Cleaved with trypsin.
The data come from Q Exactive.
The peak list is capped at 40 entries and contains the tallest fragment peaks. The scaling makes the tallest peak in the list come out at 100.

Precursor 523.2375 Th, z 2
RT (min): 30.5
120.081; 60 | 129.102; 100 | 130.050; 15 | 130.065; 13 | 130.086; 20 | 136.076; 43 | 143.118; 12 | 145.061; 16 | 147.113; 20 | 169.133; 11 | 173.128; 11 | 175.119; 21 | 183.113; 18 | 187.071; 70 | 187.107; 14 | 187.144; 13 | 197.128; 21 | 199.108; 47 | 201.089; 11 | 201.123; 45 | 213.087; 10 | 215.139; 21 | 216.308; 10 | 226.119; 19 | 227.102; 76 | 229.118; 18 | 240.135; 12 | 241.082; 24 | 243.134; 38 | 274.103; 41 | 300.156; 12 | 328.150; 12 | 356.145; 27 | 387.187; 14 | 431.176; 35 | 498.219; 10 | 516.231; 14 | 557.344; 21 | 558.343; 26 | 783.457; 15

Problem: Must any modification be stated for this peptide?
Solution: No, nothing to report.

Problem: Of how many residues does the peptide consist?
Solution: It contains 10 residues.

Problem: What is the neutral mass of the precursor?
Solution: In daltons, 1044.460, from (m/z − 1.00728) × 2.

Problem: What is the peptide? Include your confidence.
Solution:
1) SGELEVPEEG | 99%

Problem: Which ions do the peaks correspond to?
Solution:
ion	m/z
y4	431.176
b2	145.061
b3	274.103
b4	387.187
b5	516.231
y2-H2O	187.071
b5-H2O	498.219

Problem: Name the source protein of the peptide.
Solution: Peptidyl-prolyl cis-trans isomerase (CC77DRAFT_1026246, A0A177D2F5, Alternaria alternata), residues 194 to 203 (other genes whose proteins hold it: 1).